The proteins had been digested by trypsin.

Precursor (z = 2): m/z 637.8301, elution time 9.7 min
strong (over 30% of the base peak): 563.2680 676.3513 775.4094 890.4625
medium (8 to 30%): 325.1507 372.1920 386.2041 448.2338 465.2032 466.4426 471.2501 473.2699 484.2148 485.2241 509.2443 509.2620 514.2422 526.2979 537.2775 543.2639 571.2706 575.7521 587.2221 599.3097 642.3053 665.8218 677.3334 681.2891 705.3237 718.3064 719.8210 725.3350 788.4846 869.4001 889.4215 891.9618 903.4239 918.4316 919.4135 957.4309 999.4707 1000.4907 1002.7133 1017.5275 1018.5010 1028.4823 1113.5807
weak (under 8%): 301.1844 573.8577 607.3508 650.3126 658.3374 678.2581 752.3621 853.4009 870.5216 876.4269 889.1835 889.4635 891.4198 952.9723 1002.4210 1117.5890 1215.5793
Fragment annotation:
ion	m/z
y6	676.3513
y5	563.2680
y7	775.4094
y4	448.2338
y9²⁺	509.2620
y9	1017.5275
b6	599.3097
b4	386.2041
y9-NH3	1000.4907
y3-H2O	301.1844
y8	889.4635
y6-H2O	658.3374
Hits:
1. ASVQNVLDEATK - 99%
Elemental formula: C53H91N15O21; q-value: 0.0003; Residues whose order the peaks leave open: A1-V3, E9-K12